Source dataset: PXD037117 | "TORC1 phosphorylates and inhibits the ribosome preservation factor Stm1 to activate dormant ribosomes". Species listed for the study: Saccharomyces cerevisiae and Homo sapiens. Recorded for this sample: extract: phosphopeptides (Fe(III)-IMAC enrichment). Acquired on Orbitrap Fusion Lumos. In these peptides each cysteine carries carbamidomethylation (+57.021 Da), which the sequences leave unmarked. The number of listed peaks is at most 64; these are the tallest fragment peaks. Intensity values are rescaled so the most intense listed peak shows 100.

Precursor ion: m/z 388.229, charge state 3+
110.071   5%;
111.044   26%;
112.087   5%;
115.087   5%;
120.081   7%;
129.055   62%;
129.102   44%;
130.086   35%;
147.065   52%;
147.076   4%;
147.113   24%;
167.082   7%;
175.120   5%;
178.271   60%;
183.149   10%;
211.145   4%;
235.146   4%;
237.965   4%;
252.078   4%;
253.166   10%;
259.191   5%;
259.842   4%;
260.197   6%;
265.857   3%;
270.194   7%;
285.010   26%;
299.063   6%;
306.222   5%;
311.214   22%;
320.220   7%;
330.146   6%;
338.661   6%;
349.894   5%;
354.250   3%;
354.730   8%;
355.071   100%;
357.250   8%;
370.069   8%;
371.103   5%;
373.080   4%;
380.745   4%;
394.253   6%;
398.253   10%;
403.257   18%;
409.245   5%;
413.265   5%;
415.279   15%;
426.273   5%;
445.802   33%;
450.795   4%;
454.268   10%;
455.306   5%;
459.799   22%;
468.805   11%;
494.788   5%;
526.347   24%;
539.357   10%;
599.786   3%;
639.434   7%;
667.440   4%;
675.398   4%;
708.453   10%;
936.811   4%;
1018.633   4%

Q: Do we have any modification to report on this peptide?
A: Yes. Mods: phosphorylation on S7.

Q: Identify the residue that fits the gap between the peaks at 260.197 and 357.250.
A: The difference is 97.053, which corresponds to proline (P), residue mass 97.053.

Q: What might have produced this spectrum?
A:
#1 LRAGKLS(ph)PLK: almost certain

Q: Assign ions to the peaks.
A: 129.102 is y1-H2O, 130.086 is y1-NH3, 147.113 is y1, 526.347 is b5, 311.214 is b6-H2O++, 459.799 is b9-H3PO4++, 403.257 is b8-H3PO4++, 708.453 is b7-H3PO4, 398.253 is b4, 253.166 is b2-NH3, 539.357 is y5-H3PO4, 357.250 is y3, 354.730 is b7-H3PO4++, 270.194 is b2, 320.220 is b6++, 639.434 is b6, 260.197 is y2, 413.265 is int. RAGK, 426.273 is y4-H3PO4, 112.087 is R-NH3 immonium

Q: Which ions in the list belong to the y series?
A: y1, y2 and y3.

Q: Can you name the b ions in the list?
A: b2, b4, b5 and b6.

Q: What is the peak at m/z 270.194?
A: The signal at m/z 270.194 corresponds to b2, namely the first 2 residues (LR), charge 1+.